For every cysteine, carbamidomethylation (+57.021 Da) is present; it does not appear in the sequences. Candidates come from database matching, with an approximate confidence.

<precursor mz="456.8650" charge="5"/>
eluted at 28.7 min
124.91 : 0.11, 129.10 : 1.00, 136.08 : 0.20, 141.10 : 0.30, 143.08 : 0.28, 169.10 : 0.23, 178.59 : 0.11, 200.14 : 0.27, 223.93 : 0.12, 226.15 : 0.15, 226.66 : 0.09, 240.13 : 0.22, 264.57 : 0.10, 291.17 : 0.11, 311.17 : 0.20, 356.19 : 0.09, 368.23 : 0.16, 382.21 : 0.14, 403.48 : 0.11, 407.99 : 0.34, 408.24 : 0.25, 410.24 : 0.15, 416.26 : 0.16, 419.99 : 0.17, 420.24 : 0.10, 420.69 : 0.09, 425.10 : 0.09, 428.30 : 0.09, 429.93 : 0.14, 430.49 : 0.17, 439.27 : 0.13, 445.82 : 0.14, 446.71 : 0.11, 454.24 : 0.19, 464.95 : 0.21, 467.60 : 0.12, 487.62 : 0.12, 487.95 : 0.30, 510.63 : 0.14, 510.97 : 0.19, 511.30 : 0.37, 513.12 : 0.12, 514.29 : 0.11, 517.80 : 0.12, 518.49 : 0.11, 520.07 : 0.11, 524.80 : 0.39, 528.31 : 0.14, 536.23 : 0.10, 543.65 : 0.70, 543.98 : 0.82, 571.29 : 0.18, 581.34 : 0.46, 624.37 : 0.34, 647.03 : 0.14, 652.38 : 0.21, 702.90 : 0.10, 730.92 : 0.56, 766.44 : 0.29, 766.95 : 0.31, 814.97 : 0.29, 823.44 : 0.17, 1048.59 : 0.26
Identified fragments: 136.08 Imm-Y, 143.08 b2, 240.13 internal PAA, 291.17 b7²⁺, 311.17 internal PAAA, 368.23 internal AAKP, 382.21 internal PAGGV, 439.27 b5, 487.62 y14³⁺, 511.30 y15³⁺, 524.80 y9²⁺, 543.65 y16³⁺, 543.98 y16³⁺ M+1, 581.34 b7, 624.37 y11²⁺, 647.03 y20³⁺, 652.38 b8, 730.92 y14²⁺, 766.44 y15²⁺, 766.95 y15²⁺ M+1, 814.97 y16²⁺, 823.44 y7, 1048.59 y9
Best hit: AAAKPAAAPAGGVAKPKVGKSRNY
Confidence: 90%
Modified residues: none; Formula: C101H170N32O28; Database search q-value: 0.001; From protein: Large ribosomal subunit protein eL6 (LOC113503104, A0A7E5WJ27); Protein's organism: Trichoplusia ni; Neutral mass: 2279.289 Da; Termini: one end was not made by the enzyme; Residues whose order the peaks leave open: A3-K4, G11-V13, A14-K15, P16-K17, V18-Y24

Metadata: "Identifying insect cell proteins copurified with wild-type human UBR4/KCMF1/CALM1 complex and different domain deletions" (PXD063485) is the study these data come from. The sample derives from Trichoplusia ni. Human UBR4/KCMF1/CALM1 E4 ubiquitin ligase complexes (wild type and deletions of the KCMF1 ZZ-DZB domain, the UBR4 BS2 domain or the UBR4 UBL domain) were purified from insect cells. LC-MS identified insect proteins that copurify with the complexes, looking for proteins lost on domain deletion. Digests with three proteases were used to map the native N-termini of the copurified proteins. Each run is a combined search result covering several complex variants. Sample conditions: strain: High Five cells; material: purified recombinant human UBR4/KCMF1/CALM1 complex with copurified insect proteins; extract: HisTrap affinity and size-exclusion purification. Proteins were digested with Asp-N. Acquisition: HCD on Orbitrap Exploris 480.